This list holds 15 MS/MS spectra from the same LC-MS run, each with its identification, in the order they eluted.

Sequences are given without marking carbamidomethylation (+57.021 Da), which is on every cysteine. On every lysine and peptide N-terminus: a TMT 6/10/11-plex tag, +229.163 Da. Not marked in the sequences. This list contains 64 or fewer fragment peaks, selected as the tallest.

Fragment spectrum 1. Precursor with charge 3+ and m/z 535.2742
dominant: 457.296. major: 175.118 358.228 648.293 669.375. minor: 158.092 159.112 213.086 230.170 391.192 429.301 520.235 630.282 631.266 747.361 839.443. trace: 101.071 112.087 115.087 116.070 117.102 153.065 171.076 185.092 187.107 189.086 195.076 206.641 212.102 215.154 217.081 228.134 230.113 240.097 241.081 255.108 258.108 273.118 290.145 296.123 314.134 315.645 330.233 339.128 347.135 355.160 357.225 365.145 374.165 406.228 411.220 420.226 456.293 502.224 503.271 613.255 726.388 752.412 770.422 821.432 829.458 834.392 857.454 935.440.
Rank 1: QVPDTSVQETDR
Assignment confidence: almost certain
Modified residues: only the fixed ones; Chemical formula: C63[13C]4H111N18[15N]O26; Error: -2.8 ppm; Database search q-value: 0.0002; From protein: ER membrane protein complex subunit 4 (Emc4, Q9CZX9); Protein positions: 51-62; Observed mass: 1602.801 Da
Explained peaks: 175.118 = y1 | 290.145 = y2 | 391.192 = y3 | 520.235 = y4 | 648.293 = y5 | 747.361 = y6 | 834.392 = y7 | 935.440 = y8 | 358.228 = b1 | 457.296 = b2 | 669.375 = b4 | 770.422 = b5 | 857.454 = b6 | 158.092 = y1-NH3 | 273.118 = y2-NH3 | 374.165 = y3-NH3 | 502.224 = y4-H2O | 630.282 = y5-H2O | 631.266 = y5-NH3 | 315.645 = y5-H2O++ | 752.412 = b5-H2O | 839.443 = b6-H2O | 330.233 = a1 | 429.301 = a2 | 829.458 = a6 | 159.112 = internal-SV-CO | 171.076 = internal-TS-H2O | 185.092 = internal-PD-CO | 187.107 = internal-SV | 189.086 = internal-TS | 213.086 = internal-PD | 217.081 = internal-DT | 228.134 = internal-VQ | 230.113 = internal-QE-CO | 240.097 = internal-QE-H2O | 258.108 = internal-QE | 296.123 = internal-PDT-H2O | 314.134 = internal-PDT | 101.071 = imm(Q) | 112.087 = imm(R-NH3) | 230.170 = intact tag

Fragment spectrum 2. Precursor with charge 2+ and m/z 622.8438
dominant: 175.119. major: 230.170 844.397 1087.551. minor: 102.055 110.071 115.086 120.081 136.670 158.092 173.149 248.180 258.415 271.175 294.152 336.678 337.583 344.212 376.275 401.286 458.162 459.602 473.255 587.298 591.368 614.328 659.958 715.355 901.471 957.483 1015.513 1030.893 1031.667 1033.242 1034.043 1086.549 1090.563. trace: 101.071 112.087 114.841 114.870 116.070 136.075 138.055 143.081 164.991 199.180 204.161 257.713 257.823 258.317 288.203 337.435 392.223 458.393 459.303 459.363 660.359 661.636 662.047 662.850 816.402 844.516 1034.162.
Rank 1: NENQELIR
Assignment confidence: almost certain
Modified residues: only the fixed ones; Chemical formula: C49[13C]4H90N15[15N]O18; Error: +0.6 ppm; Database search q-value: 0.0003; From protein: Lysosomal-trafficking regulator (Lyst, P97412); Protein positions: 1018-1025; Observed mass: 1243.673 Da
Explained peaks: 175.119 = y1 | 288.203 = y2 | 401.286 = y3 | 901.471 = y7 | 344.212 = b1 | 473.255 = b2 | 587.298 = b3 | 715.355 = b4 | 844.397 = b5 | 957.483 = b6 | 158.092 = y1-NH3 | 271.175 = y2-NH3 | 816.402 = a5 | 614.328 = prec-NH3++ | 101.071 = imm(Q) | 102.055 = imm(E) | 112.087 = imm(R-NH3) | 230.170 = intact tag

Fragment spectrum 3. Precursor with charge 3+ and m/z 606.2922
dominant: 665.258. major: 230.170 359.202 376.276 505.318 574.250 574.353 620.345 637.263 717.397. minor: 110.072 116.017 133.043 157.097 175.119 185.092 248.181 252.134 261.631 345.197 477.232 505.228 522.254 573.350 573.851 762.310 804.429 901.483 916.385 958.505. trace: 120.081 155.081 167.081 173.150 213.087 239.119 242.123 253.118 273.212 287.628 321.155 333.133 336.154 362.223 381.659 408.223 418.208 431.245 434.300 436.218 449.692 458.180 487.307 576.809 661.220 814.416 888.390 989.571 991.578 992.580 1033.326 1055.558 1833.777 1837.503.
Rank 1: DCCPPGPSPDEK
Assignment confidence: almost certain
Modified residues: only the fixed ones; Chemical formula: C70[13C]8H123N17[15N]2O26S2; Error: +0.6 ppm; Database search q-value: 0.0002; From protein: Leukocyte receptor cluster member 1 homolog (Leng1, Q9DB98); Protein positions: 139-150; Observed mass: 1815.855 Da
Explained peaks: 376.276 = y1 | 505.318 = y2 | 620.345 = y3 | 717.397 = y4 | 359.202 = y4++ | 804.429 = y5 | 901.483 = y6 | 958.505 = y7 | 1055.558 = y8 | 576.809 = y9++ | 345.197 = b1 | 505.228 = b2 | 665.258 = b3 | 762.310 = b4 | 916.385 = b6 | 487.307 = y2-H2O | 477.232 = a2 | 637.263 = a3 | 888.390 = a6 | 155.081 = internal-PG | 157.097 = internal-PS-CO | 167.081 = internal-PS-H2O | 185.092 = internal-PS | 213.087 = internal-PD | 252.134 = internal-PPG | 436.218 = internal-PPGPS | 133.043 = imm(C(cam)) | 230.170 = intact tag

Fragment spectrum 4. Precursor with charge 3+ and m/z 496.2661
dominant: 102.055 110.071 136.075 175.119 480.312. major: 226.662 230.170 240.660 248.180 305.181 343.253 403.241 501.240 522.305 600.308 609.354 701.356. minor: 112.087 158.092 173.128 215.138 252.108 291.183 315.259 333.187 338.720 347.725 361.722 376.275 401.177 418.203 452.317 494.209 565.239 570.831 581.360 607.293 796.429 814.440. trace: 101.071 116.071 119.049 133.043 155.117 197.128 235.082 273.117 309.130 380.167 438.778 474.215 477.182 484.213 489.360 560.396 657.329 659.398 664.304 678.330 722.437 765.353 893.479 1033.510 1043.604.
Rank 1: LHELTVM(+15.99)QDR
Assignment confidence: almost certain
Modified residues: oxidation on M7; Chemical formula: C60[13C]4H108N17[15N]O20S; Error: -3.2 ppm; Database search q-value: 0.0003; From protein: Kinesin-1 heavy chain (Kif5b, Q61768); Protein positions: 765-774; Observed mass: 1485.776 Da
Explained peaks: 175.119 = y1 | 418.203 = y3 | 565.239 = y4 | 664.304 = y5 | 765.353 = y6 | 343.253 = b1 | 480.312 = b2 | 240.660 = b2++ | 609.354 = b3 | 305.181 = b3++ | 722.437 = b4 | 361.722 = b4++ | 158.092 = y1-NH3 | 273.117 = y2-NH3 | 401.177 = y3-NH3 | 501.240 = y4-CH4SO | 600.308 = y5-CH4SO | 701.356 = y6-CH4SO | 814.440 = y7-CH4SO | 403.241 = b5-H2O++ | 315.259 = a1 | 452.317 = a2 | 581.360 = a3 | 197.128 = internal-LT-H2O | 215.138 = internal-LT | 101.071 = imm(Q) | 102.055 = imm(E) | 110.071 = imm(H) | 112.087 = imm(R-NH3) | 230.170 = intact tag

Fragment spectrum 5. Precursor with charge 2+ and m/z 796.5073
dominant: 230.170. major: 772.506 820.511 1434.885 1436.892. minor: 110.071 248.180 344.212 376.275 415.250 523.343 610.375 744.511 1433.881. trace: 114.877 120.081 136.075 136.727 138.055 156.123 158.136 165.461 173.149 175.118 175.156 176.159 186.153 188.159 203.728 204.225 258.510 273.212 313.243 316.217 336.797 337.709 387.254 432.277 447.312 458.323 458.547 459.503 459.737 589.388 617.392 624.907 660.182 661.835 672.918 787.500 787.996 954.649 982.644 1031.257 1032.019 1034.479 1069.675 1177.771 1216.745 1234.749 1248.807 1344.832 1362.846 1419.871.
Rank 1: NAKPLSFK
Assignment confidence: almost certain
Modified residues: only the fixed ones; Chemical formula: C66[13C]12H129N14[15N]3O17; Error: -4.1 ppm; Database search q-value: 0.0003; From protein: Peptidyl-prolyl cis-trans isomerase FKBP3 (Fkbp3, Q62446); Protein positions: 158-165; Observed mass: 1591.000 Da
Explained peaks: 376.275 = y1 | 523.343 = y2 | 610.375 = y3 | 820.511 = y5 | 1177.771 = y6 | 589.388 = y6++ | 1248.807 = y7 | 624.907 = y7++ | 344.212 = b1 | 415.250 = b2 | 772.506 = b3 | 982.644 = b5 | 1069.675 = b6 | 1216.745 = b7 | 316.217 = a1 | 387.254 = a2 | 744.511 = a3 | 954.649 = a5 | 787.500 = prec-H2O++ | 787.996 = prec-NH3++ | 120.081 = imm(F) | 230.170 = intact tag

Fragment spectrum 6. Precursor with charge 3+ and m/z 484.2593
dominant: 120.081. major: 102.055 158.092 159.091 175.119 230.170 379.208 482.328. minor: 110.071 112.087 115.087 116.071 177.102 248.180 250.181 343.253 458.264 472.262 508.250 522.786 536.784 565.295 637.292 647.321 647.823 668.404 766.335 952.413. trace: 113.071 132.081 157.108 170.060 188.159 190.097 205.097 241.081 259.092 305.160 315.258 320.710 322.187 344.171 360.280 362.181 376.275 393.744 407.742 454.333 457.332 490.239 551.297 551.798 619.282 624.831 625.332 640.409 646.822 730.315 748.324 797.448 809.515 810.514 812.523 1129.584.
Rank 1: LRWEEEGFR
Assignment confidence: almost certain
Modified residues: only the fixed ones; Chemical formula: C63[13C]4H100N17[15N]O18; Error: -0.5 ppm; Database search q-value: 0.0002; From protein: UDP-N-acetylhexosamine pyrophosphorylase-like protein 1 (Uap1l1, Q3TW96); Protein positions: 91-99; Observed mass: 1449.756 Da
Explained peaks: 175.119 = y1 | 322.187 = y2 | 379.208 = y3 | 508.250 = y4 | 637.292 = y5 | 766.335 = y6 | 952.413 = y7 | 343.253 = b1 | 250.181 = b2++ | 407.742 = b4++ | 472.262 = b5++ | 536.784 = b6++ | 1129.584 = b7 | 565.295 = b7++ | 157.108 = y1-H2O | 158.092 = y1-NH3 | 305.160 = y2-NH3 | 362.181 = y3-NH3 | 490.239 = y4-H2O | 619.282 = y5-H2O | 748.324 = y6-H2O | 482.328 = b2-NH3 | 668.404 = b3-NH3 | 797.448 = b4-NH3 | 315.258 = a1 | 177.102 = internal-GF-CO | 205.097 = internal-GF | 241.081 = internal-EE-H2O | 259.092 = internal-EE | 102.055 = imm(E) | 112.087 = imm(R-NH3) | 120.081 = imm(F) | 159.091 = imm(W) | 230.170 = intact tag

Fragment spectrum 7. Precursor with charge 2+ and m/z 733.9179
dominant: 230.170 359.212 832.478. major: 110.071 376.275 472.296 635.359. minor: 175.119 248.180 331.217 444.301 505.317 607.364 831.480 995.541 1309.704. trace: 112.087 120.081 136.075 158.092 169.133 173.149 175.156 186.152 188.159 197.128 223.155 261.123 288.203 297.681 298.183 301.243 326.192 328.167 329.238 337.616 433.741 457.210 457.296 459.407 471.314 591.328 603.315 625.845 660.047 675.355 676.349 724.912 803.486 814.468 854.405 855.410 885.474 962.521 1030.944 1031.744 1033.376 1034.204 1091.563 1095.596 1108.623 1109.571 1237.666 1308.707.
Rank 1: EIYPVMEK
Assignment confidence: almost certain
Modified residues: only the fixed ones; Chemical formula: C62[13C]8H113N11[15N]2O18S; Error: -3.0 ppm; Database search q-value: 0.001; From protein: Caspase-12 (Casp12, O08736); Protein positions: 164-171; Observed mass: 1465.821 Da
Explained peaks: 376.275 = y1 | 505.317 = y2 | 832.478 = y5 | 995.541 = y6 | 1108.623 = y7 | 359.212 = b1 | 472.296 = b2 | 635.359 = b3 | 831.480 = b5 | 962.521 = b6 | 1091.563 = b7 | 814.468 = y5-H2O | 331.217 = a1 | 444.301 = a2 | 607.364 = a3 | 803.486 = a5 | 724.912 = prec-H2O++ | 169.133 = internal-PV-CO | 197.128 = internal-PV | 261.123 = internal-YP | 328.167 = internal-PVM | 457.210 = internal-PVME | 136.075 = imm(Y) | 230.170 = intact tag

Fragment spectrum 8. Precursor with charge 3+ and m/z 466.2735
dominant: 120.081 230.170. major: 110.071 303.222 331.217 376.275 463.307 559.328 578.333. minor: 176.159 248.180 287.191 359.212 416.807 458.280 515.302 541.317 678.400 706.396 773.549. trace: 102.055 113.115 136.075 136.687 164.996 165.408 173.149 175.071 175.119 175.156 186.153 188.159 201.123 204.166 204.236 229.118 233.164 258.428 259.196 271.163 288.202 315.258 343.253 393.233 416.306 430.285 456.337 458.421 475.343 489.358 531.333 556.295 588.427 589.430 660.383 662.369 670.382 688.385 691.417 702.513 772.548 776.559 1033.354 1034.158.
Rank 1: EVTFLDSK
Assignment confidence: almost certain
Modified residues: only the fixed ones; Chemical formula: C58[13C]8H107N11[15N]2O19; Error: -2.0 ppm; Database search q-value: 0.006; From protein: Inverted formin-2 (Inf2, Q0GNC1); Protein positions: 662-669; Observed mass: 1395.799 Da
Explained peaks: 376.275 = y1 | 463.307 = y2 | 578.333 = y3 | 691.417 = y4 | 359.212 = b1 | 458.280 = b2 | 559.328 = b3 | 706.396 = b4 | 541.317 = b3-H2O | 688.385 = b4-H2O | 331.217 = a1 | 430.285 = a2 | 531.333 = a3 | 678.400 = a4 | 201.123 = internal-VT | 229.118 = internal-LD | 102.055 = imm(E) | 120.081 = imm(F) | 230.170 = intact tag

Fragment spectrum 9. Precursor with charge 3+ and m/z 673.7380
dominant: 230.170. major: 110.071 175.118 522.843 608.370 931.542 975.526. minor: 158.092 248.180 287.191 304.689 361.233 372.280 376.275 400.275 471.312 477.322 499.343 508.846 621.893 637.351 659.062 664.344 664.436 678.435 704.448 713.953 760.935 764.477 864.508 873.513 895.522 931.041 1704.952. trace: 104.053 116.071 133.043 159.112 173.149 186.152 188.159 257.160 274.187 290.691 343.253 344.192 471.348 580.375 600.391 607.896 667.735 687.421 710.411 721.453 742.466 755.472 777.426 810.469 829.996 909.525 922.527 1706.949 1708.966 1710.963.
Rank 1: GLVTSKPTLATMSVR
Assignment confidence: almost certain
Modified residues: only the fixed ones; Chemical formula: C83[13C]8H161N21[15N]2O25S; Error: -2.1 ppm; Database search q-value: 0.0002; From protein: Nischarin (Nisch, Q80TM9); Protein positions: 235-249; Observed mass: 2018.192 Da
Explained peaks: 175.118 = y1 | 274.187 = y2 | 664.344 = y6 | 777.426 = y7 | 975.526 = y9 | 710.411 = y11++ | 760.935 = y12++ | 810.469 = y13++ | 287.191 = b1 | 400.275 = b2 | 499.343 = b3 | 600.391 = b4 | 687.421 = b5 | 522.843 = b6++ | 621.893 = b8++ | 678.435 = b9++ | 713.953 = b10++ | 764.477 = b11++ | 829.996 = b12++ | 873.513 = b13++ | 158.092 = y1-NH3 | 257.160 = y2-NH3 | 344.192 = y3-NH3 | 755.472 = b11-H2O++ | 864.508 = b13-H2O++ | 372.280 = a2 | 471.348 = a3 | 667.735 = prec-H2O+++ | 104.053 = imm(M) | 230.170 = intact tag

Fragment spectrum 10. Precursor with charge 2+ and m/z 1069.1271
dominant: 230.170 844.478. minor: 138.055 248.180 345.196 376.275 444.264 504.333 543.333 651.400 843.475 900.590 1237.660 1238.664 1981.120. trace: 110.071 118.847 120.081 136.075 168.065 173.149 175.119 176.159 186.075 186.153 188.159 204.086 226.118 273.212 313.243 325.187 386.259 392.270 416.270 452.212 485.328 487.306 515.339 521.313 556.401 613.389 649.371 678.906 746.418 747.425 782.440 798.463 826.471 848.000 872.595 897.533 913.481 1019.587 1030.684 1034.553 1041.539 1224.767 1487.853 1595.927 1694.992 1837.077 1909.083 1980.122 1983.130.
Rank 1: DVVKPVQMMFQK
Assignment confidence: almost certain
Modified residues: only the fixed ones; Chemical formula: C89[13C]12H168N19[15N]3O23S2; Error: -0.5 ppm; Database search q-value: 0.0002; From protein: NK13 (Serpinb6b, O08804); Protein positions: 194-205; Observed mass: 2136.240 Da
Explained peaks: 376.275 = y1 | 504.333 = y2 | 651.400 = y3 | 782.440 = y4 | 913.481 = y5 | 1041.539 = y6 | 1237.660 = y8 | 345.196 = b1 | 444.264 = b2 | 543.333 = b3 | 900.590 = b4 | 1224.767 = b7 | 487.306 = y2-NH3 | 416.270 = a2 | 515.339 = a3 | 872.595 = a4 | 325.187 = internal-PVQ | 556.401 = internal-VVK | 120.081 = imm(F) | 230.170 = intact tag | 1238.664 = y8 isotope

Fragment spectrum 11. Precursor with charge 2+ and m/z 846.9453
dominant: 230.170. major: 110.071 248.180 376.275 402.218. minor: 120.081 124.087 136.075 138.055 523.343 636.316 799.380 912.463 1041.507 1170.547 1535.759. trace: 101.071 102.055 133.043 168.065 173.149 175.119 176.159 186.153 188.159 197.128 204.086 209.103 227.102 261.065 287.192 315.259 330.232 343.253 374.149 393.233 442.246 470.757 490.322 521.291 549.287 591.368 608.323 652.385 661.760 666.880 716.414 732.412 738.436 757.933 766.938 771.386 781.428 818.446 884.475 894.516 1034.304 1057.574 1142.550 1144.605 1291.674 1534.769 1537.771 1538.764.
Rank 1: GDFSYLEEFK
Assignment confidence: almost certain
Modified residues: only the fixed ones; Chemical formula: C74[13C]8H119N13[15N]2O23; Error: -3.1 ppm; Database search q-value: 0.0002; From protein: Spatacsin (Spg11, Q3UHA3); Protein positions: 2346-2355; Observed mass: 1691.876 Da
Explained peaks: 376.275 = y1 | 523.343 = y2 | 652.385 = y3 | 781.428 = y4 | 894.516 = y5 | 1057.574 = y6 | 1144.605 = y7 | 1291.674 = y8 | 287.192 = b1 | 402.218 = b2 | 549.287 = b3 | 636.316 = b4 | 799.380 = b5 | 912.463 = b6 | 1041.507 = b7 | 1170.547 = b8 | 521.291 = a3 | 608.323 = a4 | 771.386 = a5 | 884.475 = a6 | 1142.550 = a8 | 102.055 = imm(E) | 120.081 = imm(F) | 136.075 = imm(Y) | 230.170 = intact tag

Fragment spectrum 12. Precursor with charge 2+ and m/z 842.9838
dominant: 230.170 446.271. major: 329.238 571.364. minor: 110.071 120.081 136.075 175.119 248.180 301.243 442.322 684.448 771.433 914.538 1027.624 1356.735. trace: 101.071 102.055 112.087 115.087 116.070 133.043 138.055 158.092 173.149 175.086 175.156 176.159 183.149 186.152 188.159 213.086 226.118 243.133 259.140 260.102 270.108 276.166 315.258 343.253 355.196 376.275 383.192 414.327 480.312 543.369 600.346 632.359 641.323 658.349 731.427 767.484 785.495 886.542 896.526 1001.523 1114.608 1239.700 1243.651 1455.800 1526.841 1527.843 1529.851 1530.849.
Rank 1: VLEITELPDGITR
Assignment confidence: almost certain
Modified residues: only the fixed ones; Chemical formula: C72[13C]4H130N17[15N]O24; Error: -4.7 ppm; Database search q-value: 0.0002; From protein: R3H domain containing 1 (R3hdm1, E9Q9Q2); Protein positions: 1020-1032; Observed mass: 1683.953 Da
Explained peaks: 175.119 = y1 | 276.166 = y2 | 446.271 = y4 | 658.349 = y6 | 771.433 = y7 | 1001.523 = y9 | 1114.608 = y10 | 1243.651 = y11 | 1356.735 = y12 | 329.238 = b1 | 442.322 = b2 | 571.364 = b3 | 684.448 = b4 | 785.495 = b5 | 914.538 = b6 | 1027.624 = b7 | 1239.700 = b9 | 158.092 = y1-NH3 | 259.140 = y2-NH3 | 641.323 = y6-NH3 | 767.484 = b5-H2O | 896.526 = b6-H2O | 301.243 = a1 | 414.327 = a2 | 543.369 = a3 | 886.542 = a6 | 213.086 = internal-PD | 243.133 = internal-LE | 270.108 = internal-PDG | 383.192 = internal-LPDG | 102.055 = imm(E) | 112.087 = imm(R-NH3) | 230.170 = intact tag

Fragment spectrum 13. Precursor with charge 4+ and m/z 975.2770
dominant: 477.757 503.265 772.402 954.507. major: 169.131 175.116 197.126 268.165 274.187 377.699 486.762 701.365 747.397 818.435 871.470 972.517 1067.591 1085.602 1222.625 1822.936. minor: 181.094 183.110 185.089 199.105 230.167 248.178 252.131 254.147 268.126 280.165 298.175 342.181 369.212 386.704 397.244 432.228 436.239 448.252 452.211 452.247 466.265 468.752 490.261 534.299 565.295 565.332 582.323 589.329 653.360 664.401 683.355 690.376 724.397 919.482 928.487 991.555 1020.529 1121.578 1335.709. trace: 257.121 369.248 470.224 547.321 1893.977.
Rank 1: DSAPTAVTIPVAPTVVNAAAPSTTTLTTTTAGTVSEVR
Assignment confidence: almost certain
Modified residues: only the fixed ones; Chemical formula: C165[13C]4H286N43[15N]O60; Error: +0.1 ppm; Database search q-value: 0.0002; From protein: Protein phosphatase 1 regulatory subunit 12A (Ppp1r12a, Q9DBR7); Protein positions: 624-661; Observed mass: 3897.079 Da
Explained peaks: 175.116 = y1 | 274.187 = y2 | 490.261 = y4 | 589.329 = y5 | 690.376 = y6 | 747.397 = y7 | 818.435 = y8 | 919.482 = y9 | 1020.529 = y10 | 1121.578 = y11 | 1222.625 = y12 | 1335.709 = y13 | 1822.936 = y18 | 1893.977 = y19 | 432.228 = b2 | 503.265 = b3 | 701.365 = b5 | 772.402 = b6 | 871.470 = b7 | 972.517 = b8 | 1085.602 = b9 | 683.355 = b5-H2O | 954.507 = b8-H2O | 1067.591 = b9-H2O | 257.121 = internal-NAA | 268.165 = internal-PVA | 280.165 = internal-PTV-H2O | 298.175 = internal-PTV | 369.212 = internal-PTAV | 397.244 = internal-PTVV | 466.265 = internal-PVAPT | 565.332 = internal-PVAPTV | 582.323 = internal-PTVVNA

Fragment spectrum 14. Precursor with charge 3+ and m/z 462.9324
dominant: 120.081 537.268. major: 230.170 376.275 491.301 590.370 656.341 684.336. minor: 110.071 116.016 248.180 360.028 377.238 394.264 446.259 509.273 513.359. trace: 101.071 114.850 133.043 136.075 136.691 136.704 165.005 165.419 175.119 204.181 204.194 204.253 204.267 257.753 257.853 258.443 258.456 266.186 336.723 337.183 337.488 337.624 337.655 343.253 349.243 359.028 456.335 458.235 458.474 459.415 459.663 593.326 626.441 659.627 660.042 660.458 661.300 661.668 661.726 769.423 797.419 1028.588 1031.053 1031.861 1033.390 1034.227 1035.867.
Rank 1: FCFLVDK
Assignment confidence: almost certain
Modified residues: only the fixed ones; Chemical formula: C60[13C]8H105N11[15N]2O15S; Error: -2.1 ppm; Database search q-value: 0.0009; From protein: BAR/IMD domain-containing adapter protein 2-like 1 (Baiap2l1, Q9DBJ3); Protein positions: 193-199; Observed mass: 1385.775 Da
Explained peaks: 376.275 = y1 | 491.301 = y2 | 590.370 = y3 | 377.238 = b1 | 537.268 = b2 | 684.336 = b3 | 797.419 = b4 | 349.243 = a1 | 509.273 = a2 | 656.341 = a3 | 769.423 = a4 | 120.081 = imm(F) | 133.043 = imm(C(cam)) | 230.170 = intact tag

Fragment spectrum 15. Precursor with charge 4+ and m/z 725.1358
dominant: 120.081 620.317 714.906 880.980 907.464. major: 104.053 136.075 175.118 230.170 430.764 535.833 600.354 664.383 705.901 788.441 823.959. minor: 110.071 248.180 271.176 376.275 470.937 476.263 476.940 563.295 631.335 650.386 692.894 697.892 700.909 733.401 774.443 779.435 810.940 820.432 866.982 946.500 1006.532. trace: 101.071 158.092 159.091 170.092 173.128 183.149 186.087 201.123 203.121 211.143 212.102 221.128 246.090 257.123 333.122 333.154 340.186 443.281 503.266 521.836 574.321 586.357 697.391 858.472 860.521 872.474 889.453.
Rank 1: GSEKPLEQTFANMVSSLGSGMIR
Assignment confidence: almost certain
Modified residues: only the fixed ones; Chemical formula: C119[13C]8H211N31[15N]2O39S2; Error: -1.8 ppm; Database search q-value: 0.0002; From protein: Phosphatidylinositol-3-phosphatase SAC1 (Sacm1l, Q9EP69); Protein positions: 312-334; Observed mass: 2896.514 Da
Explained peaks: 175.118 = y1 | 476.263 = y4 | 563.295 = y5 | 620.317 = y6 | 733.401 = y7 | 820.432 = y8 | 907.464 = y9 | 1006.532 = y10 | 503.266 = b3 | 860.521 = b4 | 430.764 = b4++ | 535.833 = b6++ | 600.354 = b7++ | 664.383 = b8++ | 714.906 = b9++ | 788.441 = b10++ | 823.959 = b11++ | 880.980 = b12++ | 946.500 = b13++ | 158.092 = y1-NH3 | 271.176 = y2-NH3 | 889.453 = y9-H2O | 705.901 = b9-H2O++ | 779.435 = b10-H2O++ | 872.474 = b12-NH3++ | 173.128 = internal-SL-CO | 183.149 = internal-PL-CO | 186.087 = internal-AN | 201.123 = internal-SL | 211.143 = internal-PL | 246.090 = internal-NM | 333.122 = internal-GSGM | 333.154 = internal-FAN | 340.186 = internal-PLE | 101.071 = imm(Q) | 104.053 = imm(M) | 120.081 = imm(F) | 230.170 = intact tag

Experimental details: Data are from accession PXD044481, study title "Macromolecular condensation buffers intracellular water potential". Sampled organism(s): Mus musculus. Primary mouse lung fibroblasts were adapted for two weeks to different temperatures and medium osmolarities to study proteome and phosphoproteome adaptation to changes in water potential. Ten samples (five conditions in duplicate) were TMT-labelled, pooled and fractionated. Experimental condition: material: primary lung fibroblasts; tmt channels: control, hypoosmotic, hyperosmotic, low temperature, high temperature (duplicates) mixed in one run. Proteins were cut into peptides with trypsin. Tandem mass spectra were obtained on Q Exactive by means of HCD fragmentation.